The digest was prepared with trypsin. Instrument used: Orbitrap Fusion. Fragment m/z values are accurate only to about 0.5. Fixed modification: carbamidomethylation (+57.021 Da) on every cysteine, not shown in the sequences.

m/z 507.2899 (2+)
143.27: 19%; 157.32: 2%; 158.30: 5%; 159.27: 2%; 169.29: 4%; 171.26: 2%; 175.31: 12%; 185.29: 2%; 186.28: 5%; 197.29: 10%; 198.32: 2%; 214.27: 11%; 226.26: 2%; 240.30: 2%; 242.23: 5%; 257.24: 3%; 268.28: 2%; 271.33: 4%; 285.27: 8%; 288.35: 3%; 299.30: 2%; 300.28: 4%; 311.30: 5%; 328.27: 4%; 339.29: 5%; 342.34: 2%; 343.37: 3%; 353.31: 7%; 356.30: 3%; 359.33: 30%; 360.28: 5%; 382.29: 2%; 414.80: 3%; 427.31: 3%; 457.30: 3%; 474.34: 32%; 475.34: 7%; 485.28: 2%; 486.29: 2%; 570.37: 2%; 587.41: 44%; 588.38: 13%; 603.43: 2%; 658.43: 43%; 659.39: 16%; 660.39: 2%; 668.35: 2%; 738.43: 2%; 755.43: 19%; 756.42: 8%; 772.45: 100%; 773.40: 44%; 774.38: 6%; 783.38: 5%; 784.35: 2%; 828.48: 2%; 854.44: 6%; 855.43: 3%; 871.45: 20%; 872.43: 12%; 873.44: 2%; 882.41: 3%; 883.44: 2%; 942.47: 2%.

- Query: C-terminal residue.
  Arginine, symbol R.

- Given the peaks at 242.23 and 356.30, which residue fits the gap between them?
  Gap 114.07: asparagine (N), residue mass 114.04.

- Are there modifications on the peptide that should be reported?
  None to report.

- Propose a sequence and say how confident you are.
  AAVNALDALR
Estimated confidence: near certain, 99%

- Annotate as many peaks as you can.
  y7 at 772.45 | y7 M+1 at 773.40 | y5 at 587.41 | y6 at 658.43 | y4 at 474.34 | y3 at 359.33 | y8 at 871.45 | b2 at 143.27 | y7-NH3 at 755.43 | y6 M+1 at 659.39 | y5 M+1 at 588.38 | y1 at 175.31 | y8 M+1 at 872.43 | a3 at 214.27 | y7-NH3 M+1 at 756.42 | y4 M+1 at 475.34 | y8-NH3 at 854.44 | y3 M+1 at 360.28 | b3 at 242.23 | b4-NH3 at 339.29 | a4 at 328.27 | y2-NH3 at 271.33 | y8-NH3 M+1 at 855.43 | y4-NH3 at 457.30 | b5 at 427.31 | b4 at 356.30 | y2 at 288.35 | y3-NH3 at 342.34

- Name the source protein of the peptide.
  Small ribosomal subunit protein uS5 (rpsE, Q110C3), residues 150 to 159.

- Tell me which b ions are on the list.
  b2, b3, b4 and b5.

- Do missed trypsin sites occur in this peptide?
  Zero missed sites.